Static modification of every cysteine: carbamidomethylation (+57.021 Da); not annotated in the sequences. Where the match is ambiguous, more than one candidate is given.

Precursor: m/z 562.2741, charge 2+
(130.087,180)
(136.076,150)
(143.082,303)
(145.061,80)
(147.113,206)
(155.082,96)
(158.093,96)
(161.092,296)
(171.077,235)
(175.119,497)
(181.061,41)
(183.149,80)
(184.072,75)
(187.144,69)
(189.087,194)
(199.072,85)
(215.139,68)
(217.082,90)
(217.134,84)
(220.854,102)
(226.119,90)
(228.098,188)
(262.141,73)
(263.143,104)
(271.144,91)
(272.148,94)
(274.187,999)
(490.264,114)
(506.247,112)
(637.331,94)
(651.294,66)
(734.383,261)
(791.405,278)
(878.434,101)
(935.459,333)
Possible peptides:
1. STGSGPFTDVR: 99%
Modifications: none
Calculated mass: 1122.5306 Da
Mass error: +2.8 ppm
Protein match: Fibronectin (FN1, Q28377)
Location: 280-290
Observed mass: 1122.534 Da
Cleavage: one end was not made by the enzyme
Order not shown by the fragments: S1-T2, T8-D9
What each peak is: GS internal at 145.061, GP internal at 155.082, y1-NH3 at 158.093, a2 at 161.092, b2-H2O at 171.077, y1 at 175.119, b2 at 189.087, TD-H2O internal at 199.072, TD internal at 217.082, b3-H2O at 228.098, y2 at 274.187, y4 at 490.264, y5 at 637.331, y6 at 734.383, y7 at 791.405, y8 at 878.434, y9 at 935.459

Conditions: The analysed material came from Equus caballus. Recorded for this sample: material: synovial fluid; health: healthy; collection: post mortem, abattoir; extract: ProteoMiner low-abundance protein enrichment, on-bead tryptic digest. The proteins were cleaved with trypsin. Run on Q Exactive.